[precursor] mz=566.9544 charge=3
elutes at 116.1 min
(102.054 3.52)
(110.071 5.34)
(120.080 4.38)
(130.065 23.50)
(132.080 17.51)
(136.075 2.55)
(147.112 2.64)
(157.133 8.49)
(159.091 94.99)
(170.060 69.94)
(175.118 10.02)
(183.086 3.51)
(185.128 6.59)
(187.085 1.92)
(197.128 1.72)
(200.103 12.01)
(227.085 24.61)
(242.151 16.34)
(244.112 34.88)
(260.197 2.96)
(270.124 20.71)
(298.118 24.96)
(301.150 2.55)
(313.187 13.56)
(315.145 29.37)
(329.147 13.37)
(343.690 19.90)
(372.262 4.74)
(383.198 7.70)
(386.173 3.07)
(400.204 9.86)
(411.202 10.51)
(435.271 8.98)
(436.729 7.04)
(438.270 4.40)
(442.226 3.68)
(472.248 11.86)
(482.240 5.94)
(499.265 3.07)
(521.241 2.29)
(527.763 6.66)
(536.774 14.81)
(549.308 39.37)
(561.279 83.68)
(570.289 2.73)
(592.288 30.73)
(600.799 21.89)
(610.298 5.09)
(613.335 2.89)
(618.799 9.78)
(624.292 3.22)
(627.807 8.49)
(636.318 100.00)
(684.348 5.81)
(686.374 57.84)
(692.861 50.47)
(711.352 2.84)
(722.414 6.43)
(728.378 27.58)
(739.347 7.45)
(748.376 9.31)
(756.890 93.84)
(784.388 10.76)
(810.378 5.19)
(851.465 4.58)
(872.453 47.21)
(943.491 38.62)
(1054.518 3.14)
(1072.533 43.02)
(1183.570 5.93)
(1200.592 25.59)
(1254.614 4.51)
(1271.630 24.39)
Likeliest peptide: WGAIAQEAWHNIFR - secure
Modified residues: none | Chemical formula: C80H111N23O19 | Theoretical neutral mass: 1697.8427 Da | Precursor mass error: -0.8 ppm | Backbone bonds with an ion: 11 of 13 | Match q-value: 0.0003
Interpreted peaks:
102.054: imm E
110.071: imm H
120.080: imm F
157.133: int. AI-CO
159.091: imm W
175.118: y1
185.128: int. AI
200.103: int. AQ
242.151: int. GAI
313.187: int. IAQ
315.145: b3
329.147: int. AQE
343.690: y5++
435.271: y3
436.729: y6++
442.226: int. IAQE
472.248: y7++
499.265: b5
527.763: y8-H2O++
536.774: y8++
561.279: p-NH3+++
592.288: y9-NH3++
600.799: y9++
610.298: b6-NH3
627.807: y10-NH3++
636.318: y10++
684.348: y11-NH3++
686.374: y5
692.861: y11++
728.378: y12++
739.347: b7-NH3
748.376: y13-NH3++
756.890: y13++
810.378: b8-NH3
872.453: y6
943.491: y7
1054.518: y8-H2O
1072.533: y8
1183.570: y9-NH3
1200.592: y9
1271.630: y10

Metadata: Digestion was done with trypsin. Instrument = LTQ Orbitrap Elite.